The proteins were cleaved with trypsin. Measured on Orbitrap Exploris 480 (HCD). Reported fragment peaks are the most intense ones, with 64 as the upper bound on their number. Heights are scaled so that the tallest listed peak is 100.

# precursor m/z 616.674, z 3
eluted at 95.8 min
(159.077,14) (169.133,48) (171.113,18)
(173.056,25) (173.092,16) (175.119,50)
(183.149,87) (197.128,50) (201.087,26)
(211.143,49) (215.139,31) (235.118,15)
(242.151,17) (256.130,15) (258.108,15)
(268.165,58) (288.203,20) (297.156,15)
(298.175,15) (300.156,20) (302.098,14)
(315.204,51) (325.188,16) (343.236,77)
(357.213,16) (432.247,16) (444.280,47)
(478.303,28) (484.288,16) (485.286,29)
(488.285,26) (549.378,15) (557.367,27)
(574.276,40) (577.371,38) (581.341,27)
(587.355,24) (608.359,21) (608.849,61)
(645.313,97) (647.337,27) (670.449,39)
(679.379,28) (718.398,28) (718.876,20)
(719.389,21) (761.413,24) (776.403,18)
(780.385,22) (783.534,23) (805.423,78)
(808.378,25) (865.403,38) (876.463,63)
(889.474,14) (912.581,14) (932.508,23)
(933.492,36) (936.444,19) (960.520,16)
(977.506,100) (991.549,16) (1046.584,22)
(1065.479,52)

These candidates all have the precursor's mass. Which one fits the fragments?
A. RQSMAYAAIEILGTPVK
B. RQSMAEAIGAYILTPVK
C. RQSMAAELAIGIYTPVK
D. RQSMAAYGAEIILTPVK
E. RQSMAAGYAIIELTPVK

D; RQSMAAYGAEIILTPVK. Matched b and y ions: 4 for A, 5 for B, 4 for C, 12 for D and 8 for E.

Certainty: very strong, 99%
Labelled peaks: int GAE (258.108) | int TPV (298.175) | y3 (343.236) | y4 (444.280) | y5 (557.367) | b5 (574.276) | b6 (645.313) | y6 (670.449) | a7 (780.385) | y7 (783.534) | b7 (808.378) | b8 (865.403) | y8 (912.581) | b9 (936.444) | b10 (1065.479)
Likely also present: AAITASMVAELR (2+), giving y1 (175.119) | y2 (288.203) | b4 (357.213) | y4 (488.285) | y5 (587.355) | y7 (805.423) | y8 (876.463) | y9 (977.506)